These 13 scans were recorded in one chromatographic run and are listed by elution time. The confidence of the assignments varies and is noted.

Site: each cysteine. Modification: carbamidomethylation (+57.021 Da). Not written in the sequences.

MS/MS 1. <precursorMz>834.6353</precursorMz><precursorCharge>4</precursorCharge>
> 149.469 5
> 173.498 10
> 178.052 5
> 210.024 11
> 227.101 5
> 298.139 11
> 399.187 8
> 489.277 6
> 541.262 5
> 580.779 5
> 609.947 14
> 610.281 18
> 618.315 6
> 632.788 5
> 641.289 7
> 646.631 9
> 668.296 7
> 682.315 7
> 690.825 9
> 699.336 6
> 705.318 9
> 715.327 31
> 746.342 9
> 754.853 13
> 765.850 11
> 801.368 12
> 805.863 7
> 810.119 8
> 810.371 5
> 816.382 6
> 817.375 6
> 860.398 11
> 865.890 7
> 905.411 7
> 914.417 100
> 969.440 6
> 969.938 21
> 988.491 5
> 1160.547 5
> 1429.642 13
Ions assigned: y7 (860.398), y8 +K (988.491), y10 +GD (1160.547), y10^2 (580.779), y13 +PGD (1429.642), y13^2 (715.327), y14^2 +T (765.850), y15^2 +A (801.368), y16^2 +E (865.890), y17^2 +P (914.417), y17^3 (609.947), b5 (541.262), b14^2 (690.825), b15^2 +Q (754.853), y17-H2O^2 (905.411), y18-H2O^2 (969.440), y18-NH3^2 (969.938), b14-NH3^2 (682.315), b15-NH3^2 (746.342), int(PE) (227.101), int(PAE) (298.139), int(PEAT) (399.187), y17^3 isotope (610.281)
Interpretation: VPQESKDPAEGNGAQPEATPGDGDKPEETQEK
Probability: 90%
Next best: none
Modifications: none; Molecular formula: C137H215N39O58; Intensity explained: 74%; Backbone bonds with an ion: 10 of 31; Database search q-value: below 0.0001

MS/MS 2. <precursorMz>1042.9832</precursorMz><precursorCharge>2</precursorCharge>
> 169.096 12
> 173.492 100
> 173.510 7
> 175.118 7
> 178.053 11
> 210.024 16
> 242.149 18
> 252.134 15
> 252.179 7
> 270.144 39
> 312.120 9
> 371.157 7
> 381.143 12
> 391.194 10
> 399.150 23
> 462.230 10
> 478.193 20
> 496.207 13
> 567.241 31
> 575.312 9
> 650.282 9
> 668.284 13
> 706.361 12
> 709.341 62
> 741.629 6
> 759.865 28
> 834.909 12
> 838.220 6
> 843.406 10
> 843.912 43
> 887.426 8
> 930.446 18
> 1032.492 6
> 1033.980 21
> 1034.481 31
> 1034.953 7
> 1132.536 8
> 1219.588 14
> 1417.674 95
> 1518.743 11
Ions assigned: y1 +R (175.118), y3 +SE (391.194), y4 +A (462.230), y5 +L (575.312), y6 +M (706.361), y7 +H (843.406), y8 +S (930.446), y10 +TT (1132.536), y11 +S (1219.588), y13 +PT (1417.674), y13^2 (709.341), y14 +T (1518.743), y14^2 (759.865), y16^2 +PA (843.912), y17^2 +S (887.426), b3 +(pyro)-QEA (312.120), b4 +S (399.150), b5 +P (496.207), b6 +A (567.241), b7 +T (668.284), y16-H2O^2 (834.909), b4-H2O (381.143), b5-H2O (478.193), b7-H2O (650.282), a4 (371.157), prec-H2O^2 (1033.980), prec-NH3^2 (1034.481), int(PA) (169.096), int(PAT-H2O) (252.134), int(PAT) (270.144)
Interpretation: (pyro)-QEASPATPTSTTSHMLASER
Probability: 99%
Next best: none
Modifications: cyclisation to pyroglutamate on the N-terminus; Molecular formula: C85H137N25O34S; Intensity explained: 77%; Backbone bonds with an ion: 14 of 19; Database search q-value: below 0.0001

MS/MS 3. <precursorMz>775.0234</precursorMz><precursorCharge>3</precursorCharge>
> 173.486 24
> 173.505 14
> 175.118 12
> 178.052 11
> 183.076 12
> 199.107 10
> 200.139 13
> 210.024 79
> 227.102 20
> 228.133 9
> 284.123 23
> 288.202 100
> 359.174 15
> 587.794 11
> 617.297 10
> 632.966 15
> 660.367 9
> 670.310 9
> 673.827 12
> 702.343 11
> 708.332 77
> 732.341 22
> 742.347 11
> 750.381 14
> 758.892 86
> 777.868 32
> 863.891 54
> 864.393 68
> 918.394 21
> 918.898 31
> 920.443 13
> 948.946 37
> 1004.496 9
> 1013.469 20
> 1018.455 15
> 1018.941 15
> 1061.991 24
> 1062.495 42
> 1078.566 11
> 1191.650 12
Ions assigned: y1 +R (175.118), y2 +L (288.202), y6 (660.367), y11^2 (587.794), y13^2 +GD (673.827), y14^2 +H (742.347), y15^2 +A (777.868), y17^2 +GD (863.891), y18^2 +L (920.443), y19^2 +G (948.946), y20^2 +E (1013.469), y21^2 +P (1061.991), y21^3 (708.332), b2-H2O (183.076), int(GLG) (228.133), int(PEG) (284.123), y17^2 isotope (864.393), y21^2 isotope (1062.495)
Interpretation: (ac)-SAPEGLGDAHGDADRGDLSGDLR
Probability: 99%
Next best: none
Modifications: acetylation on the N-terminus; Molecular formula: C93H147N31O39; Intensity explained: 55%; Backbone bonds with an ion: 12 of 22; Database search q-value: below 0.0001

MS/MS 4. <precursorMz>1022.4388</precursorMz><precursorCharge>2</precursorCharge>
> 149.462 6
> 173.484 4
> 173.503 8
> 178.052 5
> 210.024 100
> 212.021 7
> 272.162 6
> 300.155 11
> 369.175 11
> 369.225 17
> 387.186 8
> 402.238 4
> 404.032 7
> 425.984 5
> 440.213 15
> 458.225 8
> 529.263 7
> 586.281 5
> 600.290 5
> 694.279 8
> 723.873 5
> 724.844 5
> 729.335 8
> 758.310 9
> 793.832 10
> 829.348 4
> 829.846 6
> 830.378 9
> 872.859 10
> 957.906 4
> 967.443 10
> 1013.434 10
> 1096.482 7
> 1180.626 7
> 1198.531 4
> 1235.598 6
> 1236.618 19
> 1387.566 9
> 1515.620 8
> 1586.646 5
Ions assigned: y3 +PPR (369.225), y5 +CA (600.290), y6 +E (729.335), y7 +T (830.378), y8 +H (967.443), y9 +E (1096.482), y11 +CM (1387.566), y11^2 (694.279), y13 +GA (1515.620), y13^2 (758.310), y14 +A (1586.646), y14^2 (793.832), y15^2 +A (829.348), y16^2 +S (872.859), y18^2 +GL (957.906), b3 +(ac)-SGL (300.155), b4 +S (387.186), b5 +A (458.225), b6 +A (529.263), b7 +G (586.281), b4-H2O (369.175), b5-H2O (440.213), a3 (272.162), prec-H2O^2 (1013.434), y15^2 isotope (829.846)
Interpretation: (ac)-SGLSAAGACMEHTECAPPR
Probability: 99%
Next best: none
Modifications: acetylation on the N-terminus; Molecular formula: C81H130N26O30S3; Intensity explained: 52%; Backbone bonds with an ion: 13 of 18; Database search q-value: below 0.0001

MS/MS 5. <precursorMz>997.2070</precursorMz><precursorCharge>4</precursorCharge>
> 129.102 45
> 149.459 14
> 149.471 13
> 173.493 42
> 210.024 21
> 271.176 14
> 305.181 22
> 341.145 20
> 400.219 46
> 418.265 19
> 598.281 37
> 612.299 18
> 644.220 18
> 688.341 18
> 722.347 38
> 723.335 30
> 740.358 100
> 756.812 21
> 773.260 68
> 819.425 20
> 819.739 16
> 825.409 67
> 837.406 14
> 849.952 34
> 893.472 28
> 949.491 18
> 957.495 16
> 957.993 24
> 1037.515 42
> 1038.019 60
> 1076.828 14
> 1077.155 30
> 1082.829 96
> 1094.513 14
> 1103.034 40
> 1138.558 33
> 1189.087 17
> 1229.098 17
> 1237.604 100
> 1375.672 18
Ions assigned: y3 +SAK (305.181), y4 +L (418.265), y14 (1375.672), y14^2 (688.341), y17^2 +PIL (849.952), y18^2 +S (893.472), y19^2 +Q (957.495), y20^2 +C (1037.515), y21^2 +M (1103.034), y22^2 +A (1138.558), y23^2 +T (1189.087), y24^2 +P (1237.604), y24^3 (825.409), y30^3 (1082.829), b3 +AAK (271.176), b4 +E (400.219), b6 +PD (612.299), b7 +Q (740.358), b8 +P (837.406), b13^2 (756.812), y1-H2O (129.102), y24-NH3^2 (1229.098), b7-H2O (722.347), b7-NH3 (723.335), int(PDQ) (341.145), int(PPCCE) (644.220), int(PPCCEE) (773.260), y19^2 isotope (957.993), y20^2 isotope (1038.019)
Interpretation: AAKEPDQPPCCEEPTAMCQSPILHSSSSASSNILSAK
Probability: 90%
Next best: none
Modifications: only the fixed ones; Molecular formula: C163H265N47O61S4; Intensity explained: 82%; Backbone bonds with an ion: 16 of 36; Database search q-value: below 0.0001

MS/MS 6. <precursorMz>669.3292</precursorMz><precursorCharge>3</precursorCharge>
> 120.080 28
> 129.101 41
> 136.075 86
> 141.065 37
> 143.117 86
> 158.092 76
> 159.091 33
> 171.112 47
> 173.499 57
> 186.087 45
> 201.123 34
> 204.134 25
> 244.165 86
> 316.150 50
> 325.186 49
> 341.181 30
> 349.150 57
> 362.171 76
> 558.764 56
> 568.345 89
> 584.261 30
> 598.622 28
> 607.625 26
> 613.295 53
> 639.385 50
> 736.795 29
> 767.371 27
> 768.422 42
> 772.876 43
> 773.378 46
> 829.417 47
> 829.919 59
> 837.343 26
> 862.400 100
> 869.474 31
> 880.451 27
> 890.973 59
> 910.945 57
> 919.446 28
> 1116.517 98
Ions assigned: y2 +GK (204.134), y10 (1116.517), y10^2 (558.764), y14^2 (772.876), y15^2 +L (829.417), y16^2 +Y (910.945), b2 +NA (186.087), b3 +Y (349.150), y1-H2O (129.101), y3-NH3 (316.150), a2 (158.092), int(PDK) (341.181), Y immonium (136.075), y14^2 isotope (773.378), y15^2 isotope (829.919)
Interpretation: NAYLSDLLPDKDQEAEGK
Probability: 90%
Next best: none
Modifications: none; Molecular formula: C86H136N22O33; Intensity explained: 41%; Backbone bonds with an ion: 5 of 17; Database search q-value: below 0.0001

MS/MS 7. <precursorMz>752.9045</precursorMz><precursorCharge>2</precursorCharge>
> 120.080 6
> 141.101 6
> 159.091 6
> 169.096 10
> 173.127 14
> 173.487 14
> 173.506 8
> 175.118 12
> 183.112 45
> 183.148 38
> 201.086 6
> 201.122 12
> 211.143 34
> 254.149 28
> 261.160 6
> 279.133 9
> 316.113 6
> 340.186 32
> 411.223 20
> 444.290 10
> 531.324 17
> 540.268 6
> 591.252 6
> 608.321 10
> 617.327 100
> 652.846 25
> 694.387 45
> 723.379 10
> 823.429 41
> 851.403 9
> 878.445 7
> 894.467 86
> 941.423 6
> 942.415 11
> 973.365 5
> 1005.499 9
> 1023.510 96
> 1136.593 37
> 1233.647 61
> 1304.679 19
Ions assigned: y1 +R (175.118), y4 +GLV (444.290), y5 +S (531.324), y6 +Y (694.387), y7 +E (823.429), y8 +A (894.467), y9 +E (1023.510), y10 +L (1136.593), y11 +P (1233.647), y11^2 (617.327), y12 +A (1304.679), y12^2 (652.846), b2 +VT (201.122), y9-H2O (1005.499), y11-H2O^2 (608.321), b2-H2O (183.112), b3-H2O (254.149), a2 (173.127), int(AP-CO) (141.101), int(AP) (169.096), int(PL-CO) (183.148), int(EA) (201.086), int(PL) (211.143), int(PLE) (340.186), int(APLE) (411.223), int(PLEAE) (540.268)
Interpretation: VTAPLEAEYSGLVR
Probability: 99%
Next best: none
Modifications: none; Molecular formula: C67H109N17O22; Intensity explained: 88%; Backbone bonds with an ion: 10 of 13; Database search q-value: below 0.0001

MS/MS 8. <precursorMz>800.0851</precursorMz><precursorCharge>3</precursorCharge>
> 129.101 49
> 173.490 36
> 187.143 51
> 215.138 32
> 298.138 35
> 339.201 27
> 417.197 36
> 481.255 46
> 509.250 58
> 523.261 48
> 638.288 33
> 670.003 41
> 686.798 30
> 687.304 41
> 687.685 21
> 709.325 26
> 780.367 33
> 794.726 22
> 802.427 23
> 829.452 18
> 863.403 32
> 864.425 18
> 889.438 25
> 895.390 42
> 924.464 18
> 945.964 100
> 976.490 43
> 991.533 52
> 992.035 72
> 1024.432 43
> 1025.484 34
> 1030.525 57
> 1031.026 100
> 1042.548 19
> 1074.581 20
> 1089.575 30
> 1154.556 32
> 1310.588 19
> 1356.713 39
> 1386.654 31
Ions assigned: y10 (1074.581), y13 +PGQ (1356.713), y19^2 (991.533), b4 (417.197), b10 (1042.548), y1-H2O (129.101), b3-H2O (298.138), y19^2 isotope (992.035)
Interpretation: DSITPDIATKPGQPLFLDSASPK
Probability: 60%
Next best: none

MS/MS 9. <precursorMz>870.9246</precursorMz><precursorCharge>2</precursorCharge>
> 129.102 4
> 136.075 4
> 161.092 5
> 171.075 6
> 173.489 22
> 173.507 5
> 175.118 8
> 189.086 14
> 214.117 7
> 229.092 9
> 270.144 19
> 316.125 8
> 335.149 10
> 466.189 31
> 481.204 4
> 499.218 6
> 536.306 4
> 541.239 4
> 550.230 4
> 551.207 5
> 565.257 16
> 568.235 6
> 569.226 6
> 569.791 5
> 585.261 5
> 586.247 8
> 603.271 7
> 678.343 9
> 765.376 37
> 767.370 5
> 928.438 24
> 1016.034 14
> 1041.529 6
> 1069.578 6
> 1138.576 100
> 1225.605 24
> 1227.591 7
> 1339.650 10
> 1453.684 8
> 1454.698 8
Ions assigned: y1 +R (175.118), y2 +C (335.149), y3 +M (466.189), y4 +V (565.257), y5 +L (678.343), y6 +S (765.376), y7 +Y (928.438), y8 +L (1041.529), y9 +P (1138.576), y9^2 (569.791), y10 +S (1225.605), y11 +N (1339.650), y12 +N (1453.684), b2 +ST (189.086), b6 (603.271), b2-H2O (171.075), b3-H2O (270.144), b5-NH3 (499.218), b6-H2O (585.261), b6-NH3 (586.247), a2 (161.092), int(VN) (214.117), int(NN) (229.092), int(NNS) (316.125), Y immonium (136.075), y12 isotope (1454.698)
Interpretation: STVNNSPLYSLVMCR
Probability: 99%
Next best: none
Modifications: only the fixed ones; Molecular formula: C73H121N21O24S2; Intensity explained: 80%; Backbone bonds with an ion: 13 of 14; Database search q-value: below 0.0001

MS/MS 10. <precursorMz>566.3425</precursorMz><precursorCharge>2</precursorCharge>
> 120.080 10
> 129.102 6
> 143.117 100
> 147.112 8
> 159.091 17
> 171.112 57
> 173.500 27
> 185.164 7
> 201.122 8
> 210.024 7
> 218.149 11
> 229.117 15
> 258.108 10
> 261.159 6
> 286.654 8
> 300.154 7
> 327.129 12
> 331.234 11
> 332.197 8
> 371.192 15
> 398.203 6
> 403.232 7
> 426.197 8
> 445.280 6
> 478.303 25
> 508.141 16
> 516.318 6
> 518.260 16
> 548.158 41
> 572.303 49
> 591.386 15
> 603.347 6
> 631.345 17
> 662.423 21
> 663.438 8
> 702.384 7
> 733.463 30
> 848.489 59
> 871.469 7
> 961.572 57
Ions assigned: y1 +K (147.112), y2 +A (218.149), y3 +L (331.234), y4 +F (478.303), y5 +I (591.386), y6 +A (662.423), y7 +A (733.463), y8 +D (848.489), y9 +L (961.572), b2 +AV (171.112), y1-H2O (129.102), y2-NH3 (201.122), a2 (143.117), int(LD) (229.117), int(DAA) (258.108), int(IF) (261.159), int(LDA) (300.154), int(AIF) (332.197), int(LDAA) (371.192), int(AAIF) (403.232), int(AIFL) (445.280), F immonium (120.080)
Interpretation: AVLDAAIFLAK
Probability: 99%
Next best: none
Modifications: none; Molecular formula: C54H90N12O14; Intensity explained: 65%; Backbone bonds with an ion: 9 of 10; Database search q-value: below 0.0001

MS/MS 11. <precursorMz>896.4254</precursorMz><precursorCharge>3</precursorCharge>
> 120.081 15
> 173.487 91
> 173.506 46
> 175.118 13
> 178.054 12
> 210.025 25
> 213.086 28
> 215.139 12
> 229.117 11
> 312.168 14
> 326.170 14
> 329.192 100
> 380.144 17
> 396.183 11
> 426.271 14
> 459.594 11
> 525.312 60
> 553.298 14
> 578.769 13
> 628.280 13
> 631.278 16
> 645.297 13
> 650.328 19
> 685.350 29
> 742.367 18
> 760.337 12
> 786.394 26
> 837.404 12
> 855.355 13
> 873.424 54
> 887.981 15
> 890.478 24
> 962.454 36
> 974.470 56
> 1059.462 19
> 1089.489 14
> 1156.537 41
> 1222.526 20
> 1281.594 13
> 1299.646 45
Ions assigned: y1 +R (175.118), y3 +PG (329.192), y5 +PV (525.312), y6 +C (685.350), y7 +T (786.394), y8 +S (873.424), y12 (1299.646), y12^2 (650.328), b6 (645.297), b7 +D (760.337), b9 +TL (974.470), b10 +D (1089.489), y3-NH3 (312.168), b6-NH3 (628.280), int(PD) (213.086), int(TL) (215.139), int(LD) (229.117), int(PDL) (326.170)
Interpretation: SGSWNLDTLDIDAPDLTSTCPVPGR
Probability: 90%
Next best: none
Modifications: only the fixed ones; Molecular formula: C114H179N31O42S; Intensity explained: 52%; Backbone bonds with an ion: 11 of 24; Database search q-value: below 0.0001

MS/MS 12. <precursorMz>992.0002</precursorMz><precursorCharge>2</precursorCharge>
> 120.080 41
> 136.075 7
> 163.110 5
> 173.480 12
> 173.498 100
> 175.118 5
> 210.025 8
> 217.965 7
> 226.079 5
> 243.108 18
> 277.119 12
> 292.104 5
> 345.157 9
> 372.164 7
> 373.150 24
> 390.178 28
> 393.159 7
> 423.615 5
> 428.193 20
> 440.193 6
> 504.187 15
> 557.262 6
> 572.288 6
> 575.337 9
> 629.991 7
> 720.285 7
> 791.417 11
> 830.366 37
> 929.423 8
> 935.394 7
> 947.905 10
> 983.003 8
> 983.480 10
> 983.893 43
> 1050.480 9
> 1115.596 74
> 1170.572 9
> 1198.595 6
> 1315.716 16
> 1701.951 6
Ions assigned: y5 (575.337), y7 +TD (791.417), y10 +PNI (1115.596), y12 +SL (1315.716), b2 +QN (243.108), b3 +F (390.178), b2-NH3 (226.079), b3-H2O (372.164), b3-NH3 (373.150), b4-NH3 (504.187), prec-H2O^2 (983.003), prec-NH3^2 (983.480), int(NFM) (393.159), F immonium (120.080)
Interpretation: QNFMFSLPNITDSVIEK
Probability: 90%
Next best: none
Modifications: none; Molecular formula: C89H139N21O28S; Intensity explained: 43%; Backbone bonds with an ion: 6 of 16; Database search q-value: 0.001

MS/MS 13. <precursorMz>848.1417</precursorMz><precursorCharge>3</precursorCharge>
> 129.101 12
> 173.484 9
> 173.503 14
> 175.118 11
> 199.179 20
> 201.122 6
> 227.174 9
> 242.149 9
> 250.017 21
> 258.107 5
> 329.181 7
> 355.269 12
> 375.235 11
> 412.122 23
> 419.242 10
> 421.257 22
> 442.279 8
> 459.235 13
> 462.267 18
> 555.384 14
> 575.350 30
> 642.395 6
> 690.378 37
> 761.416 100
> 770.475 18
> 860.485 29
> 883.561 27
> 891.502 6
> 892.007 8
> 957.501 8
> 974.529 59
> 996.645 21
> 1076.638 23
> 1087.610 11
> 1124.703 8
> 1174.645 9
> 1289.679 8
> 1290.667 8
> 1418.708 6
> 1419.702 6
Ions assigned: y1 +R (175.118), y3 +SL (375.235), y4 +S (462.267), y5 +L (575.350), y6 +D (690.378), y7 +A (761.416), y8 +V (860.485), y9 +N (974.529), y10 +L (1087.610), y11 +S (1174.645), y12 +D (1289.679), y13 +E (1418.708), b3 +KII (355.269), b5 +SL (555.384), b7 +SQ (770.475), b8 +L (883.561), b8^2 (442.279), b9 +L (996.645), b10 +Q (1124.703), b16^2 (891.502), y9-NH3 (957.501), int(II-CO) (199.179), int(IS) (201.122), int(II) (227.174), int(QL) (242.149), int(QE) (258.107), int(LSQ) (329.181), b16^2 isotope (892.007), y13 isotope (1419.702)
Interpretation: KIISLSQLLQEDSLNVADLSSLR
Probability: 99%
Next best: none
Modifications: none; Molecular formula: C110H192N30O38; Intensity explained: 76%; Backbone bonds with an ion: 17 of 22; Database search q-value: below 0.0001

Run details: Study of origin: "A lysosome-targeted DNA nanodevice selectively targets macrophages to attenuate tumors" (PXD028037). Sample organism: Mus musculus. Proteolytic enzyme: trypsin. The measurements used Orbitrap Fusion Lumos as the mass spectrometer and HCD for fragmentation.